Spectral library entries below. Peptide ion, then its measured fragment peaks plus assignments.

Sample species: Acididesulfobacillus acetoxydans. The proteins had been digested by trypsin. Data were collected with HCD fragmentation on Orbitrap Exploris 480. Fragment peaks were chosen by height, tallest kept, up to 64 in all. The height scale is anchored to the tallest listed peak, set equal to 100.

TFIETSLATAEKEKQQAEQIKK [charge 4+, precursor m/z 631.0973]
101.072 4 imm Q
120.081 10 imm F
129.103 22 y1-H2O+
130.087 3 y1-NH3+
136.076 3
147.114 8 y1+
173.129 2
177.103 3
215.140 16 int(IE-CO)
221.130 100 a2+
233.166 7 int(FI-CO)
242.187 2
243.135 18 int(IE)
249.125 40 b2+
261.161 2 int(FI)
275.209 4 y2+
284.163 3
300.120 3
344.186 3 int(IET)
362.208 3 b3+
413.205 7
431.217 2 int(IETS)
577.322 2 y15+++
615.016 3 y16+++
615.349 5 y10++
622.866 4
644.029 4 y17+++
671.710 3
672.367 4
677.711 17 y18+++
679.399 4 y11++
694.378 4
708.723 4
709.047 4
714.724 14
716.433 4 y6+
720.726 11 y19+++
743.920 5 y12++
746.414 2
752.405 6
752.751 8
758.420 12 y20+++
779.438 8 y13++
807.464 2
821.460 3
829.962 24 y14++
844.487 3 y7+
856.481 3 y15-H2O++
856.974 3 y15-NH3++
865.482 30 y15++
921.513 7
922.026 11 y16++
943.496 4
952.573 3
965.539 19 y17++
972.546 3 y8+
1007.057 3 y18-H2O++
1007.549 5 y18-NH3++
1008.038 4
1016.066 33 y18++
1020.577 9
1071.582 4 y19-H2O++
1080.594 12 y19++
1133.663 5
Probability: 99%

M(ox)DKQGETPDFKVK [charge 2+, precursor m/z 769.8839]
110.075 14
129.103 100 y1-H2O+
173.068 12
173.252 12
176.860 13
238.869 14
246.184 29 y2+
263.073 27 b2+
313.785 14
327.164 15
391.165 17 b3+
413.187 14
455.230 22 b4-CH4SO+
519.226 27 b4+
521.346 57 y4+
589.305 16
619.796 17
638.852 58 y11++
696.835 42 b12++
705.301 14 b6+
733.430 31 y6+
737.884 74 p-CH4SO++
760.880 26 p-H2O++
761.373 33 p-NH3++
834.476 30 y7+
1018.420 34 b9+
1020.561 78 y9+
1021.539 28
1120.545 20
1131.577 32 y10-NH3+
1148.610 32 y10+
1165.484 28 b10+
1446.194 17
Probability: 99%

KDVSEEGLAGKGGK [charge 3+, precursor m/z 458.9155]
102.056 27 imm E
112.087 5
129.103 56 y1-H2O+
130.050 4
143.118 9
147.114 10 y1+
157.134 6
168.030 6
175.120 45
186.125 9 y2-H2O+
187.108 14 y2-NH3+
189.087 5
199.109 5
223.639 5 y5++
226.120 5 b2-H2O+
241.083 4
259.159 19 y6++
261.156 20 y3+
315.700 7 y7++
318.179 6
343.197 6 b3+
344.212 12 y8++
380.225 5
389.254 5 y4+
405.554 5
405.892 18
428.265 7
428.758 7
429.254 6 y5-NH3+
437.266 10
441.235 10
442.227 5
446.275 46 y5+
449.265 10
449.767 37
452.907 5 p-H2O+++
453.239 12 p-NH3+++
499.292 9
500.289 5 y6-NH3+
516.770 8 y11++
517.313 100 y6+
531.273 5
559.277 25 b5+
559.808 7
560.292 6
575.776 5
595.786 7
608.329 11
623.820 17 y13++
630.392 10 y7+
670.308 6 b6-H2O+
687.421 20 y8+
698.390 7
727.323 12 b7-H2O+
728.316 11 b7-NH3+
741.424 5
742.439 5
745.340 62 b7+
800.435 5
816.463 6 y9+
818.474 6
830.411 5
858.415 11 b8+
1032.532 10 y11+
Probability: 99%

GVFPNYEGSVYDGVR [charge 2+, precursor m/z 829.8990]
110.072 22
120.082 99 imm F
128.391 11
129.103 71 a2+
136.077 21 imm Y
157.098 13 b2+
157.135 13
175.120 19 y1+
188.385 10
200.141 25
212.104 47 int(PN)
310.134 9
318.527 10
329.706 24
331.212 42 y3+
375.170 21 int(PNY)
446.238 12 y4+
504.210 14 int(PNYE)
529.740 10
556.300 10
609.302 23 y5+
635.313 11
669.814 17 y12-NH3++
678.320 100 b6+
708.369 14 y6+
712.385 12
712.635 18
714.940 13
716.404 13
751.855 55 y13++
754.104 16
754.411 12
795.406 14 y7+
801.472 14
852.427 94 y8+
867.112 15
903.821 12
904.166 25
911.529 23
942.789 13
943.505 13
981.467 79 y9+
1009.517 12
1106.598 18
1130.135 24
1144.534 78 y10+
1258.588 28 y11+
1259.573 29
1355.636 100 y12+
1356.619 52
Probability: 99%